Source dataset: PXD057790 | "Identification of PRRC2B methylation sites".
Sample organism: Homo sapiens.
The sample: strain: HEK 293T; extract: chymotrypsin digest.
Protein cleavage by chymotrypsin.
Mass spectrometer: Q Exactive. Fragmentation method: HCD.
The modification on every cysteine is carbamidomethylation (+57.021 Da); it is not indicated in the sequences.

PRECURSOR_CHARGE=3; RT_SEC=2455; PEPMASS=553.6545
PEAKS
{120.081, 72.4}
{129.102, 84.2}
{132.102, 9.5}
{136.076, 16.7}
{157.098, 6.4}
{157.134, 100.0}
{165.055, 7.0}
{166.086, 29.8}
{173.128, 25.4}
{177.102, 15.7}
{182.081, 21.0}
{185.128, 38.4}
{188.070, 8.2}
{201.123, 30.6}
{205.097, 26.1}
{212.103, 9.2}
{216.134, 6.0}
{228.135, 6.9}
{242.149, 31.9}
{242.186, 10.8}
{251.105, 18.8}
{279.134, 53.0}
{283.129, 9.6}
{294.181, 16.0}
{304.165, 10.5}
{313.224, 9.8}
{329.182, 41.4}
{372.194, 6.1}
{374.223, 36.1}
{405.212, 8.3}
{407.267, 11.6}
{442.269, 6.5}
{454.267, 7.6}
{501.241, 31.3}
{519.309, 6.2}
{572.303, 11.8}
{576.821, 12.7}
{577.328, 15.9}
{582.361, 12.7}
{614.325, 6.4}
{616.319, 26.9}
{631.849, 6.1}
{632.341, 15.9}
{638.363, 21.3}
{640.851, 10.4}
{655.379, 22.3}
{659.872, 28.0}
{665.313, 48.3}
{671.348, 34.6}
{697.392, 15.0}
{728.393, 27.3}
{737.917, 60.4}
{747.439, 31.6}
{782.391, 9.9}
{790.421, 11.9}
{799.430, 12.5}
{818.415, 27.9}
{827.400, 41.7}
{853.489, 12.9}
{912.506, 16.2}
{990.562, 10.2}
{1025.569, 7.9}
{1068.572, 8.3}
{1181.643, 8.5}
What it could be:
- ALGVGASIKDPKDLKF 0.99
PTMs: none | Chemical formula: C76H127N19O22 | Calculated mass: 1657.9403 Da | Mass error: +0.8 ppm | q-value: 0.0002 | Source protein: Peroxisomal multifunctional enzyme type 2 (HSD17B4, P51659) | Organism: Homo sapiens | Measured neutral mass: 1657.942 Da | Residues whose order the peaks leave open: A1-L2, G5-I8, K9-D10, P11-D13
Ion assignments:
157.134 a2
120.081 imm F
737.917 y14 2+
329.182 int GASI
185.128 b2
374.223 y6 2+
242.149 b3
747.439 y6
166.086 y1
659.872 y12 2+
912.506 b10
294.181 y2
582.361 int PKDLK
407.267 y3
990.562 y8
454.267 int IKDP
228.135 int VGA